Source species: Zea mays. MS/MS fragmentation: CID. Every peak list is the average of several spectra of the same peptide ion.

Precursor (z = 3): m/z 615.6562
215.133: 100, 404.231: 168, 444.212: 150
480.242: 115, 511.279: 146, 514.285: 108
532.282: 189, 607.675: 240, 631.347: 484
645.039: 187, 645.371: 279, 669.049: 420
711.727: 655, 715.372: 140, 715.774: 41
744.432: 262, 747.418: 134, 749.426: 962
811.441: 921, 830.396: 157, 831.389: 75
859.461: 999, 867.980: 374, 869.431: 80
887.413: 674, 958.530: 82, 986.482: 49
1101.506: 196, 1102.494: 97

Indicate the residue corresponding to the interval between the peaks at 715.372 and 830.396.
The interval measures 115.024 and matches aspartate (D), residue mass 115.027.

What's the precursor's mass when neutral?
Subtract 1.00728 from the m/z and multiply the result by 3: 1843.947 Da.

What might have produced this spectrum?
KPVGEFGDGVDIVQWAK
Estimated confidence: 0.99
Competing matches: none close

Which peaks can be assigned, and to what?
404.231 y3, 444.212 b9++, 511.279 b5, 532.282 y4, 631.347 y5, 715.372 b7, 744.432 y6, 830.396 b8, 831.389 b8 isotope, 859.461 y7, 887.413 b9, 958.530 y8, 986.482 b10, 1101.506 b11, 1102.494 b11 isotope

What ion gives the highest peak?
That peak, m/z 859.461, is y7: the last 7 residues (DIVQWAK), charge 1+.

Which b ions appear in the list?
b5, b7, b8, b9, b10 and b11.

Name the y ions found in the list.
y3, y4, y5, y6, y7 and y8.